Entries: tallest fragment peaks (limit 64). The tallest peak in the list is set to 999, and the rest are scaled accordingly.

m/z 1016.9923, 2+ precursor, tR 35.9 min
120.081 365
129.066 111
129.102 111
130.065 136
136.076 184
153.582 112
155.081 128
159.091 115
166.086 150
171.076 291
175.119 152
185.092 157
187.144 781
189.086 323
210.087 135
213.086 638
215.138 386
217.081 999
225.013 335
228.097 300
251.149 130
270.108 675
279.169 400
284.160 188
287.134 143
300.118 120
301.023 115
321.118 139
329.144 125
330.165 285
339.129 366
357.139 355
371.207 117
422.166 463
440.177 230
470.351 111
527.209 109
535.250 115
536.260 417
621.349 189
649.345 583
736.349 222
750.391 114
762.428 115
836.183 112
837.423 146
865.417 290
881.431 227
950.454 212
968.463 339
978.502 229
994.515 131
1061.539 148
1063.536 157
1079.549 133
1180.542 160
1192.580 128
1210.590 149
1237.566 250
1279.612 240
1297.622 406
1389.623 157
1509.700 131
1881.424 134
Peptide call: TDLPGPFHITMSPDGSTLF (prob. 90%)
PTMs: none | Formula: C92H137N21O29S | Precursor error: +4.4 ppm | Backbone bonds with an ion: 10 of 18 | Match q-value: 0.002 | Peptide ends: one end was not made by the enzyme | Order taken from the database: T1-D2, P4-H8, P13-D14, G15-T17
Matched peaks: imm. F 120.081 | y1 166.086 | a2 189.086 | b2 217.081 | PDG internal 270.108 | y2 279.169 | SPD internal 300.118 | b3 330.165 | SPDG internal 357.139 | PGPFH internal 536.260 | PGPFHI internal 649.345 | y7 736.349 | a8 837.423 | b8 865.417 | b9 978.502 | b10-H2O 1061.539 | b10 1079.549 | b11-H2O 1192.580 | b11 1210.590 | b12-H2O 1279.612 | b12 1297.622 | b14 1509.700

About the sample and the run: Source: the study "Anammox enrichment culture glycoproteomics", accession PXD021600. Species in the dataset: Candidatus Kuenenia stuttgartensis and Candidatus Brocadia sapporoensis. Sample conditions: material: enrichment culture biomass. The digesting enzyme was trypsin. Precursors were fragmented using HCD; instrument: Q Exactive.